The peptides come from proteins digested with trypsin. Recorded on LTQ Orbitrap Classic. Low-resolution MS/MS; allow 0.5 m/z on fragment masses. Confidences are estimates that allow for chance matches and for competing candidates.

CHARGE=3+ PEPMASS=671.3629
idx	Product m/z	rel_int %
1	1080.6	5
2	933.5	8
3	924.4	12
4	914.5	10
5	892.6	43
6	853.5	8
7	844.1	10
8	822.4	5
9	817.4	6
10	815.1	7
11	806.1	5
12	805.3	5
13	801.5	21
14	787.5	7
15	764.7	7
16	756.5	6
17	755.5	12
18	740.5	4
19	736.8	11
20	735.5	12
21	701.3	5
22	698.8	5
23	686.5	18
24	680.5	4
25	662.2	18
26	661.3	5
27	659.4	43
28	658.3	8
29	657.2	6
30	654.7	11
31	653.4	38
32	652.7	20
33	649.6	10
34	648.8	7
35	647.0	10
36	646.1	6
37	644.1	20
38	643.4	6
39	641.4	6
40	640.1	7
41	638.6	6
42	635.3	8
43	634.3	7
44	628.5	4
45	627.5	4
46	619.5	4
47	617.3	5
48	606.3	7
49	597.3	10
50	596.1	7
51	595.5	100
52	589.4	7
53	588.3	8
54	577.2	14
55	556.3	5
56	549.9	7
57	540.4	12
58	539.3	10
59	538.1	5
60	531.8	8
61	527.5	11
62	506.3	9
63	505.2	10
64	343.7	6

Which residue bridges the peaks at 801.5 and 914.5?
The peaks are 113.0 apart, matching leucine or isoleucine (L/I) with residue mass 113.1.

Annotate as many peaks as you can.
* 686.5 = y(6)
* 801.5 = y(7) +D
* 914.5 = y(8) +L
* 680.5 = y(12)++
* 736.8 = y(13)++ +L
* 787.5 = y(14)++ +T
* 844.1 = y(15)++ +L
* 892.6 = y(16)++ +P
* 595.5 = y(16)+++
* 540.4 = b(5)
* 653.4 = b(6) +L

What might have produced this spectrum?
EVPLTLDKTTLDPEEALK
Conf.: firm, 99%

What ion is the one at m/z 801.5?
The peak at m/z 801.5 is assigned to y(7), which represents the last 7 residues (DPEEALK), charge 1+.

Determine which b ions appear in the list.
b5 and b6.

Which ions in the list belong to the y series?
y6, y7, y8, y12, y13, y14, y15 and y16.

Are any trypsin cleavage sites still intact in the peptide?
Yes: after K8 (1 in all).